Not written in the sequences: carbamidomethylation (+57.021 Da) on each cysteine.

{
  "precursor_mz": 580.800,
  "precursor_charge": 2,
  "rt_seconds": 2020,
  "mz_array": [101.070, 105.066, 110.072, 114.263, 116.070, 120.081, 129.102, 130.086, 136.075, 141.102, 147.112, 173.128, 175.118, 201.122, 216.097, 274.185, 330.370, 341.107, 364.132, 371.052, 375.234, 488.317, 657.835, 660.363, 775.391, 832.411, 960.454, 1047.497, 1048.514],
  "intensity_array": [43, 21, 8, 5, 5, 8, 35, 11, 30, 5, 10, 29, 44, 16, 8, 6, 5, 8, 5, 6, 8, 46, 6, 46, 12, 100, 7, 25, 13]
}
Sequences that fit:
- ISQGDGDLTVR | 99%
PTMs: none | Calculated monoisotopic mass: 1159.5833 Da | Intensity explained: 67% | Backbone bonds with an ion: 9 of 10 | Protein: Methyl-accepting chemotaxis protein (HMPREF9195_00703, A0AA87TFD2) | Residues: 326-336
Explained peaks: 832.411 y8; 660.363 y6; 488.317 y4; 175.118 y1; 101.070 immonium Q; 173.128 a2; 1047.497 y10; 201.122 b2; 775.391 y7; 375.234 y3; 216.097 SQ internal; 274.185 y2

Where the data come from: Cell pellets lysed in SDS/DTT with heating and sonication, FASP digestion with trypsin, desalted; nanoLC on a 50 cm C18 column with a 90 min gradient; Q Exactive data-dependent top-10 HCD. Sample details: material: cell pellet. Proteins were cut into peptides with trypsin. The peptides were measured on Q Exactive.